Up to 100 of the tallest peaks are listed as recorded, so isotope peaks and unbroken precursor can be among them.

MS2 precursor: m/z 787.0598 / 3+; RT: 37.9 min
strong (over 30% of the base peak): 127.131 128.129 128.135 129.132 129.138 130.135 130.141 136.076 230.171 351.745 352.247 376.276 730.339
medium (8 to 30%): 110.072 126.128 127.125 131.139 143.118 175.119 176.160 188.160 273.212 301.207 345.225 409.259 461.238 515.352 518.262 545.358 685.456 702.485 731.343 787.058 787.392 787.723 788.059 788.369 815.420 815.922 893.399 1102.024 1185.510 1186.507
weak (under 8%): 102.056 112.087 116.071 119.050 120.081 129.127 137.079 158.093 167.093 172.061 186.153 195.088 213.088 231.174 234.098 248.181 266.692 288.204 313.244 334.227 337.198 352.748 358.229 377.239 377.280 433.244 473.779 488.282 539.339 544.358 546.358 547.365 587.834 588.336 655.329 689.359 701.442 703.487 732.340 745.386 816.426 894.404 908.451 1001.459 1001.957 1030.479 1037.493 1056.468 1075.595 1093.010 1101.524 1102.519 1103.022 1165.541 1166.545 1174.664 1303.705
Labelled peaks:
376.276,y1 +K(tmt)
266.692,y2(2+) +R
702.485,y4 +GI
351.745,y4(2+)
409.259,y5(2+) +D
473.779,y6(2+) +E
1075.595,y7 +E
1174.664,y8 +V
587.834,y8(2+)
1303.705,y9 +E
815.420,y11(2+) +YY
301.207,b1 +(tmt)-A
461.238,b2 +C(cam)
518.262,b3 +G
730.339,b5 +PD
893.399,b6 +Y
1056.468,b7 +Y
1185.510,b8 +E
515.352,y2-NH3
685.456,y4-NH3
273.212,a1
433.244,a2
787.058,parent(3+)
213.088,PD internal
102.056,Imm-E
112.087,Imm-R-NH3
136.076,Imm-Y
230.171,tag ion
126.128,reporter ion
127.125,reporter ion
127.131,reporter ion
128.129,reporter ion
128.135,reporter ion
129.127,reporter ion
129.132,reporter ion
129.138,reporter ion
130.135,reporter ion
130.141,reporter ion
131.139,reporter ion
137.079,Imm-Y iso1
231.174,tag ion iso1
352.247,y4(2+) iso1
352.748,y4(2+) iso2
377.280,y1 iso1
588.336,y8(2+) iso1
703.487,y4 iso1
731.343,b5 iso1
732.340,b5 iso2
815.922,y11(2+) iso1
816.426,y11(2+) iso2
894.404,b6 iso1
1186.507,b8 iso1
Rank 1: (tmt)-AC(cam)GPDYYEVEEDGIRK(tmt) (secure)
Modified residues: a TMT 6/10/11-plex tag on the N-terminus, carbamidomethylation on C2 and a TMT 6/10/11-plex tag on K16
Theoretical neutral mass: 2358.1568 Da
Precursor mass error: +0.3 ppm
Bond coverage: 13 of 15
Species: Mus musculus
Neutral mass: 2358.158 Da
Order taken from the database: P4-D5, G13-I14

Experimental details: Biological source: Mus musculus. Proteins were cut into peptides with trypsin. Which instrument and fragmentation? Q Exactive and HCD.